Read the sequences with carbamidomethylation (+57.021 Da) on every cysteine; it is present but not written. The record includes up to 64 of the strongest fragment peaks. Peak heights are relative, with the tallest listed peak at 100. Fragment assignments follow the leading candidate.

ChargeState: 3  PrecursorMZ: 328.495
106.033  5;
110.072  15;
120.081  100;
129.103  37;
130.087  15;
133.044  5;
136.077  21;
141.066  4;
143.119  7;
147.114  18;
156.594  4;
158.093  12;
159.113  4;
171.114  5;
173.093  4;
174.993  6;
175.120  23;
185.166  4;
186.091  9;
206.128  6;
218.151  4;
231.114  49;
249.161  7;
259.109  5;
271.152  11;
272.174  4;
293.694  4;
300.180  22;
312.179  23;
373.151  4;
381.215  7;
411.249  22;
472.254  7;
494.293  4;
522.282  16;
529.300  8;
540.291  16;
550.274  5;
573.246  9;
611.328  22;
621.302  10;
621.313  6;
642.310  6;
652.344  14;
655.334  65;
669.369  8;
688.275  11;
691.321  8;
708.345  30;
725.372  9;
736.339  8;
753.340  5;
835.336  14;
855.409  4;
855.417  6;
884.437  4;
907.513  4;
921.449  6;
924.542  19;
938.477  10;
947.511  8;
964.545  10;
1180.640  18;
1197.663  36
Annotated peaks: 175.12 y1; 312.18 y2; 156.59 y2 2+; 411.25 y3; 206.13 y3 2+; 158.09 y1-NH3; 110.07 imm H
Putative IDs: {"EEQWVHR": 0.80}

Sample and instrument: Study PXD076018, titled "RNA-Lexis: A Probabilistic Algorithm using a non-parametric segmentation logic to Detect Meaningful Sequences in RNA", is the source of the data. The sample was sourced from Homo sapiens. The protease used was trypsin. For these measurements the instrument was Orbitrap Exploris 480. The peak lists were processed by MaxQuant, which moves fragments of known charge to their 1+ m/z.